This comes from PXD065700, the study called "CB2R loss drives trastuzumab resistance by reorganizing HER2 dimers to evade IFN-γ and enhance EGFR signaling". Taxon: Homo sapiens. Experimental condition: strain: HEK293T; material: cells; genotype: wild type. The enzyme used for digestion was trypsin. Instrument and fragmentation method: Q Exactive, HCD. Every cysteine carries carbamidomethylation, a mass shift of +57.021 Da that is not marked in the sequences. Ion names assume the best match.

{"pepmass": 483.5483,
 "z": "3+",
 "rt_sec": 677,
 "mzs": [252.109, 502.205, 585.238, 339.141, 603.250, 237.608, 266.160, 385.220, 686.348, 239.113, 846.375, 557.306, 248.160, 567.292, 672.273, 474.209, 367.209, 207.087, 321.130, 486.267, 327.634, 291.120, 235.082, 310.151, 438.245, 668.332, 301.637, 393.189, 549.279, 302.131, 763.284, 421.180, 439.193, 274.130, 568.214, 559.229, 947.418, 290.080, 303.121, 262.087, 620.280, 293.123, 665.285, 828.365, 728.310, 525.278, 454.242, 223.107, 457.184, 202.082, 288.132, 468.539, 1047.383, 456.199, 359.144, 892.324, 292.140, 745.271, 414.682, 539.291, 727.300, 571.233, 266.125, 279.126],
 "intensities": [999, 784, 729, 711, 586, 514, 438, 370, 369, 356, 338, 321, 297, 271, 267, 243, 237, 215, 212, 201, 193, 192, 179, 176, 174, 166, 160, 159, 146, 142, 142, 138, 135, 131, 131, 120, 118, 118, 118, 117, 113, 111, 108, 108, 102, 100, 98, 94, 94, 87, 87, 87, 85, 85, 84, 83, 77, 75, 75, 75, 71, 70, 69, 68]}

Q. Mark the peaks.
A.
| m/z | ion |
|---|---|
| 202.082 | internal-NS |
| 235.082 | b2-17 |
| 239.113 | internal-TH |
| 248.160 | y2 |
| 252.109 | b2 |
| 262.087 | internal-TC |
| 266.160 | internal-HK |
| 290.080 | internal-CE |
| 292.140 | internal-ATH-18 |
| 293.123 | b5-18^2 |
| 302.131 | b5^2 |
| 310.151 | internal-ATH |
| 321.130 | b3-18 |
| 339.141 | b3 |
| 367.209 | y3-18 |
| 385.220 | y3 |
| 414.682 | y7-18^2 |
| 438.245 | internal-ATHK |
| 439.193 | internal-EATH |
| 474.209 | y8^2 |
| 486.267 | y4 |
| 502.205 | b4 |
| 539.291 | y5-18 |
| 557.306 | y5 |
| 585.238 | b5-18 |
| 603.250 | b5 |
| 665.285 | b11^2 |
| 668.332 | y6-18 |
| 686.348 | y6 |
| 745.271 | b6-18 |
| 763.284 | b6 |
| 828.365 | y7-18 |
| 846.375 | y7 |
| 892.324 | b7 |
| 947.418 | y8 |
| 1047.383 | b9-17 |

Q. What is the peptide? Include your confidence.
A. HNSYTCEATHKT
Estimated confidence: very strong, 99%
Alternatives: none close

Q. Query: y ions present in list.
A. y2, y3, y4, y5, y6, y7 and y8.